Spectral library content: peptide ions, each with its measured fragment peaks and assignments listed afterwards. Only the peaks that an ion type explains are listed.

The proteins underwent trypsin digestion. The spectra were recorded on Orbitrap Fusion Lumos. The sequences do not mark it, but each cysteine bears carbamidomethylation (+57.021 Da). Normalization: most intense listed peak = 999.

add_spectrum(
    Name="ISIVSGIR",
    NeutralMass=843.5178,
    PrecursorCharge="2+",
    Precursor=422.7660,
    MZ=[112.087, 158.093, 173.129, 175.119, 183.113, 201.124, 271.177, 296.198, 345.225, 415.231, 432.257, 531.326, 644.410, 713.434, 731.441],
    y=[44, 95, 133, 745, 34, 117, 35, 32, 39, 104, 503, 652, 999, 48, 567],
    label=["immonium R-NH3", "y1-NH3", "a2", "y1", "b2-H2O", "b2", "y2-NH3", "b3-H2O", "y3", "y4-NH3", "y4", "y5", "y6", "y7-H2O", "y7"]
)
How sure: firm, 99%

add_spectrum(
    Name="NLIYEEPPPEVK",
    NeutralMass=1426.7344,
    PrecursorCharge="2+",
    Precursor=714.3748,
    MZ=[129.102, 136.076, 147.112, 195.113, 200.139, 227.103, 228.134, 246.181, 249.160, 265.119, 277.155, 293.114, 323.209, 324.155, 326.171, 341.220, 421.209, 422.156, 423.225, 472.277, 520.276, 551.318, 569.330, 648.370, 666.381, 777.414, 795.423, 906.456, 924.467, 1069.523, 1087.531, 1200.612],
    y=[54, 69, 41, 34, 502, 42, 320, 38, 48, 36, 29, 71, 39, 56, 33, 231, 74, 29, 38, 131, 92, 36, 416, 48, 999, 115, 45, 34, 86, 30, 321, 103],
    label=["y1-H2O", "immonium Y", "y1", "internal PP", "a2", "internal EP", "b2", "y2", "internal IY-CO", "internal YE-CO", "internal IY", "internal YE", "b3-H2O", "internal EPP", "internal PEV", "b3", "internal EPPP", "internal YEE", "internal PPEV", "y4", "internal PPPEV", "y5-H2O", "y5", "y6-H2O", "y6", "y7-H2O", "y7", "y8-H2O", "y8", "y9-H2O", "y9", "y10"]
)
How sure: firm, 99%

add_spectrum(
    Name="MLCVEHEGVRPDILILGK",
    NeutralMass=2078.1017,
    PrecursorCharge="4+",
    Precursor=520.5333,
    MZ=[204.134, 217.136, 317.218, 816.415, 1180.741, 1309.775, 1446.834, 1575.879, 1674.942, 1817.938, 1834.990, 1948.064],
    y=[251, 425, 164, 112, 178, 176, 169, 440, 223, 268, 999, 207],
    label=["y2", "a2", "y3", "b14-H2O++", "y11", "y12", "y13", "y14", "y15", "y16-NH3", "y16", "y17"]
)
How sure: firm, 99%